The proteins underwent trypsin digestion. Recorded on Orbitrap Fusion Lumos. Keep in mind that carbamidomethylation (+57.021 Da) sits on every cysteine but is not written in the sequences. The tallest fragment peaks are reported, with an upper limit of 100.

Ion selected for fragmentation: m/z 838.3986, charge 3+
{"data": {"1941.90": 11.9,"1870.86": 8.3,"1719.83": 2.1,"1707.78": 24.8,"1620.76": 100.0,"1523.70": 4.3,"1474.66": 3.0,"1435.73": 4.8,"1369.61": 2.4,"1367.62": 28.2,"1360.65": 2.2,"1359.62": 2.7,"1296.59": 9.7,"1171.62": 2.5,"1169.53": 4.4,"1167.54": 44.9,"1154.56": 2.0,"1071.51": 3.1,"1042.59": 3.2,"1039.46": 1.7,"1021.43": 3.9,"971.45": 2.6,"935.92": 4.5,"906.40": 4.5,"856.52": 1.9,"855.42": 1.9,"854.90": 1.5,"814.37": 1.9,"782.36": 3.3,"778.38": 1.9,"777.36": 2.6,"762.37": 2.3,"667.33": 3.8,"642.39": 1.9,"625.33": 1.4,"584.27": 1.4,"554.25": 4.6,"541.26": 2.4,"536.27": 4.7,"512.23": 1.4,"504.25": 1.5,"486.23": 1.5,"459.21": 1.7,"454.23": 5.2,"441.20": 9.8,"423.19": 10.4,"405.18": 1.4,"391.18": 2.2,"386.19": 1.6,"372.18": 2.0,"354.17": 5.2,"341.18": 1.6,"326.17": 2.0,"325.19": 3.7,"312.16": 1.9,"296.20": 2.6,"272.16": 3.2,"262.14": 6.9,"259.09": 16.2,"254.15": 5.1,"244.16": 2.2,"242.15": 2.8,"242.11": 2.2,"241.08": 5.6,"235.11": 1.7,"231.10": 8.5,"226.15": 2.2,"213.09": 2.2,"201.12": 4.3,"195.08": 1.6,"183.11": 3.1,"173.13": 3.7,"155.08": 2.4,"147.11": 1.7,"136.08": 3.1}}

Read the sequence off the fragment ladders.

The precursor ion at m/z 838.3986 carries charge 3+, so its neutral mass is 2512.174 Da.

Here is the y series, read from the C-terminus and starting from water plus a proton (19.018):
y1 147.11: +128.09 = K
y2 262.14: +115.03 = D
y3 391.18: +129.04 = E
y4 554.25: +163.07 = Y
y5 667.33: +113.08 = L/I
y6 782.36: +115.03 = D
y 1167.54: +385.18 = a stretch of undetermined residues
y 1296.59: +129.05 = E
y 1367.62: +71.03 = A
y 1523.70: +156.08 = tentatively G + V, order unknown
y 1620.76: +97.06 = P
y 1707.78: +87.02 = S
y 1870.86: +163.08 = Y
y 1941.90: +71.04 = A
Delta (MH+ - last y): 571.28 = a stretch of undetermined residues

b ladder as read from the N-terminus, with a proton (1.007) as the base:
b2 259.09: +258.08 = possibly E + E
b3 372.18: +113.09 = L/I
b4 459.21: +87.03 = S

Between the cleavages of b 459.21 and y 1941.90, by the precursor mass: 113.08 = L/I

Partial sequence: [258.08]LSLAYSP[156.08]AE[385.18]DLYEDK. L stands for leucine or isoleucine, which have the same mass.

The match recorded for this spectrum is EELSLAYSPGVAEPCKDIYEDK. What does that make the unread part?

258.08 Da is EE, whose residues add up to 258.085.
156.08 Da is GV, whose residues add up to 156.090.
385.18 Da is PC(+57.02)K, whose residues add up to 385.178.
Whole peptide: calculated 2512.168 Da, measured 2512.174.

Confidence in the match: confident, 99%
Fragment assignments: 136.08 imm(Y) | 147.11 y1 | 155.08 internal PG | 173.13 internal LS-CO | 183.11 internal LS-H2O | 201.12 internal LS | 231.10 a2 | 235.11 internal AY | 241.08 b2-H2O | 242.11 internal SPG | 254.15 internal PGV | 259.09 b2 | 262.14 y2 | 272.16 internal SLA | 325.19 internal PGVA | 341.18 internal SPGV | 354.17 b3-H2O | 372.18 b3 | 386.19 internal PCK | 391.18 y3 | 405.18 internal YSPG | 441.20 b4-H2O | 454.23 internal PGVAE | 459.21 b4 | 554.25 y4 | 584.27 y9++ | 625.33 b6-H2O | 667.33 y5 | 762.37 y13++ | 777.36 internal PCKDIY | 782.36 y6 | 935.92 y16++ | 971.45 y17++ | 1071.51 y19++ | 1167.54 y9 | 1296.59 y10 | 1367.62 y11 | 1523.70 y13 | 1620.76 y14 | 1707.78 y15 | 1870.86 y16 | 1941.90 y17